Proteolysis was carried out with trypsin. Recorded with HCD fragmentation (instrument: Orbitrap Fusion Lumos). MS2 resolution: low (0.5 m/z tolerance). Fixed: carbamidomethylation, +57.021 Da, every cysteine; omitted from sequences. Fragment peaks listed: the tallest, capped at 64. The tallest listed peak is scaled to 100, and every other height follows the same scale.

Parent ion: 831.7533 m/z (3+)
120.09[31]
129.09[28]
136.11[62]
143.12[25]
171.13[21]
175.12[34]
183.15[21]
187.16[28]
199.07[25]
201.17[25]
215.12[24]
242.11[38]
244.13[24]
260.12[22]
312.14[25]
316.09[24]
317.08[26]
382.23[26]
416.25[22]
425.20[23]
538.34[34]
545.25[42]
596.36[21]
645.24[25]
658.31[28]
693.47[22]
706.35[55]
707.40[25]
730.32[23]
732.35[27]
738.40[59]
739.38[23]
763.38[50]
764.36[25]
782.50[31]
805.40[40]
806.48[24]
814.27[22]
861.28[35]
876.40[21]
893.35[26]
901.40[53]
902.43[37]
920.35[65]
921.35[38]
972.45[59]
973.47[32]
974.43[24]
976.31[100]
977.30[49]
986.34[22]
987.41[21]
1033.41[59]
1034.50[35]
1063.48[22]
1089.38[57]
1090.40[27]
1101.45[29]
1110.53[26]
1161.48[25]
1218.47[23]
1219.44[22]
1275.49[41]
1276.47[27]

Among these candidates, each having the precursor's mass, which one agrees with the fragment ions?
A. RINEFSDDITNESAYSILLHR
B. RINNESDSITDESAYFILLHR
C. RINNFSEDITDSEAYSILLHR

Chosen: C (RINNFSEDITDSEAYSILLHR). Matches among the b and y ions: 11 for A, 5 for B and 15 for C.

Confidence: very strong
Peaks accounted for:
ion	m/z
y1	175.12
y2	312.14
y3	425.20
y4	538.34
y6	738.40
y7	901.40
y8	972.45
y9	1101.45
b5	645.24
b6	732.35
b7	861.28
b8	976.31
b9	1089.38
a1	129.09
a2	242.11
b9(2+) or y14(3+)	545.25
immonium F	120.09
immonium Y	136.11
y6 13C	739.38
y7 13C	902.43
y8 13C	973.47
b8 13C	977.30
b9 13C	1090.40